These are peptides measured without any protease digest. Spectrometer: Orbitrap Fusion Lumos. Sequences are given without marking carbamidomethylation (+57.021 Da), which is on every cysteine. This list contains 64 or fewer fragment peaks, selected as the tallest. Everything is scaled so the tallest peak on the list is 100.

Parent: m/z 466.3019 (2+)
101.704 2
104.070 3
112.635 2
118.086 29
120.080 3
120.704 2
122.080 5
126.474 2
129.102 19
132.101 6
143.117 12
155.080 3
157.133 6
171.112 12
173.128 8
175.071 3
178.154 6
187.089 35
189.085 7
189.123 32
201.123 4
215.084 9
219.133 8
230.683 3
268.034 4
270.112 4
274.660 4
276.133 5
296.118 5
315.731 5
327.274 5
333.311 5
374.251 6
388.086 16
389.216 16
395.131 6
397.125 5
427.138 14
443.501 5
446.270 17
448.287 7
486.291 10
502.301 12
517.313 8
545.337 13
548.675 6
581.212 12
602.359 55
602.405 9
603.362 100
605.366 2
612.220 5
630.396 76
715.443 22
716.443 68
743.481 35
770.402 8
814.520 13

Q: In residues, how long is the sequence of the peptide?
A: Residue count: 9.

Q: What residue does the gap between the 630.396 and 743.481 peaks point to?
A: The match is leucine or isoleucine (L/I): gap 113.085, residue mass 113.084.

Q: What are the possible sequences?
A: KIFGALIAV (confidence 0.90); alternatively KGFLALLGL (confidence 0.10)

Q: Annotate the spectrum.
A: 630.396: b6, 743.481: b7, 189.123: y2, 118.086: y1, 446.270: b4, 389.216: int(IFGA), 814.520: b8, 171.112: y2-18, 602.405: a6, 517.313: b5, 276.133: int(FGA), 120.080: immonium F

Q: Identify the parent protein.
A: Adenosine 3'-phospho 5'-phosphosulfate transporter 2 (SLC35B3, Q9H1N7, Homo sapiens), residues 319 to 327.